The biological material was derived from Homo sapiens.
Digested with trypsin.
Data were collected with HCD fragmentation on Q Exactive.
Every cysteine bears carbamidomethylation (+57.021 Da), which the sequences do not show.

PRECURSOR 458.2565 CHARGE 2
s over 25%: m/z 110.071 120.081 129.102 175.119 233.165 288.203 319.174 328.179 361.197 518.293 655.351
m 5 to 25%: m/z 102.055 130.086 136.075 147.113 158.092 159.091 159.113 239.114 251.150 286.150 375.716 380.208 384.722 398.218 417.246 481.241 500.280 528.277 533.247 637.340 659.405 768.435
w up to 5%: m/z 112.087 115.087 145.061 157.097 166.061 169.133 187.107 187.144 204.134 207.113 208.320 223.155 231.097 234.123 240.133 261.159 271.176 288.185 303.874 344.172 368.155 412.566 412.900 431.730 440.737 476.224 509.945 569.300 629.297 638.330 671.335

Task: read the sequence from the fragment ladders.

The precursor ion (m/z 458.2565, charge 2+) has a neutral mass of 914.498 Da.

The y ions, taken from the C-terminus, build up from water plus a proton (19.018):
y1 175.119: +156.101 = R
y2 288.203: +113.084 = L/I
y3 417.246: +129.043 = E
y4 518.293: +101.047 = T
y5 655.351: +137.058 = H
y6 768.435: +113.084 = L/I
Between the last y ion and the whole peptide (MH+): 147.07 = F

b series, N-terminal residue first, counted from a proton (1.007):
b2 261.159: +260.152 = a mass that would fit F + L/I
b3 398.218: +137.059 = H

The matched sequence, FLHTEIR, has a theoretical mass of 914.497 Da. These steps cannot tell L from I.

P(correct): 99%
Fragment assignments:
175.119,y1
288.203,y2
417.246,y3
518.293,y4
655.351,y5
328.179,y5²⁺
768.435,y6
384.722,y6²⁺
261.159,b2
398.218,b3
158.092,y1-NH3
271.176,y2-NH3
500.280,y4-H2O
637.340,y5-H2O
638.330,y5-NH3
319.174,y5-H2O²⁺
375.716,y6-H2O²⁺
380.208,b3-H2O
233.165,a2
223.155,int. LH-CO
231.097,int. TE
239.114,int. HT
251.150,int. LH
368.155,int. HTE
481.241,int. LHTE
102.055,Imm-E
110.071,Imm-H
112.087,Imm-R-NH3
120.081,Imm-F